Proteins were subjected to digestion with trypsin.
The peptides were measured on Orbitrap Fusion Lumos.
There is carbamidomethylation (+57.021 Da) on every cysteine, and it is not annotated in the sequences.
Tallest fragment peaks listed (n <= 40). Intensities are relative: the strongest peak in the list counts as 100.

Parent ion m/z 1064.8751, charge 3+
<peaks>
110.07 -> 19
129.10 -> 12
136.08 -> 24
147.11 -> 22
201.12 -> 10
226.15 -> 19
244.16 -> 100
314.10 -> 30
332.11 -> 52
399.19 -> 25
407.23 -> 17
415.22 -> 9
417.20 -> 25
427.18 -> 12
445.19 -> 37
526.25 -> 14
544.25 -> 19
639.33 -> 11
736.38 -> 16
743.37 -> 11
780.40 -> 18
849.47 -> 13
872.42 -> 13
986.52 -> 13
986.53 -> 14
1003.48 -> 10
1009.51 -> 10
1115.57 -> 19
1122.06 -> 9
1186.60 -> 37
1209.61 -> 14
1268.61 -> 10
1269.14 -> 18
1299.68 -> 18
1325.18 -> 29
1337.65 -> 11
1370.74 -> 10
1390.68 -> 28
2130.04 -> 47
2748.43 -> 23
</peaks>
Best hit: ESDIVLYALDRDPTAYALAEHLSELYPK
Confidence: confident
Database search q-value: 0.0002 | Observed mass: 3191.603 Da | Order not fixed by the main ion series: E1-D3, Y7-D12, P13-Y16, S23-L25
Fragment matches:
Imm-H: 110.07
y1-H2O: 129.10
Imm-Y: 136.08
y1: 147.11
internal-LS: 201.12
y2-H2O: 226.15
y2: 244.16
b3-H2O: 314.10
b3: 332.11
y3: 407.23
internal-SDIV: 415.22
a4: 417.20
b4-H2O: 427.18
b4: 445.19
b5-H2O: 526.25
b5: 544.25
b6-H2O: 639.33
y6: 736.38
y7: 849.47
b9-H2O: 986.52
y8: 986.53
y9: 1115.57
y10: 1186.60
y22 2+: 1268.61
y11: 1299.68
y23 2+: 1325.18
y12: 1370.74
b12: 1390.68
y24: 2748.43